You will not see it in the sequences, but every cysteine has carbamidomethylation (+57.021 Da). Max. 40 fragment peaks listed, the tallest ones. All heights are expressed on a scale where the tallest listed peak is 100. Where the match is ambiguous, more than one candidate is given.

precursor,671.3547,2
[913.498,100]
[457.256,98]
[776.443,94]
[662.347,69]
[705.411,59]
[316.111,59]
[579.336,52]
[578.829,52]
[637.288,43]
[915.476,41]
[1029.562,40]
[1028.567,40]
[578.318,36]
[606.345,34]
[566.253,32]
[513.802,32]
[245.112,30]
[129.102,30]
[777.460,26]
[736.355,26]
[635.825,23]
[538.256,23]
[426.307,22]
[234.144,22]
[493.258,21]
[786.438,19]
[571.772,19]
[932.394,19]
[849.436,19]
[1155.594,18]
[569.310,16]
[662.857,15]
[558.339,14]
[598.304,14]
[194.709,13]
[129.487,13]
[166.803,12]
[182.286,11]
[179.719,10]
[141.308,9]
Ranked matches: {"ADEIHAVLSATSK": "confident"}
Chemical formula: C57H96N16O21 | Theoretical neutral mass: 1340.6936 Da | Precursor mass error: +0.9 ppm | Explained intensity: 64% | Bond coverage: 10 of 12 | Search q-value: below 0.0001 | Organism: Ferrimicrobium acidiphilum
Identified fragments: 129.102: y1-H2O | 234.144: y2 | 316.111: b3 | 457.256: y9 2+ | 493.258: y5 | 513.802: y10 2+ | 538.256: a5 | 566.253: b5 | 569.310: y11-H2O 2+ | 578.318: y11 2+ | 598.304: b12 2+ | 606.345: y6 | 635.825: y12 2+ | 637.288: b6 | 662.347: precursor-H2O 2+ | 705.411: y7 | 736.355: b7 | 776.443: y8 | 849.436: b8 | 913.498: y9

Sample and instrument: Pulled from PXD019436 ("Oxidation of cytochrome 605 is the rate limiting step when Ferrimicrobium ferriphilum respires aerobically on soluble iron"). Species of origin: Ferrimicrobium acidiphilum DSM 19497. Experimental condition: strain: DSM 19497; material: cells. Digestion protease: trypsin. Instrument = Orbitrap Fusion; fragmentation = HCD.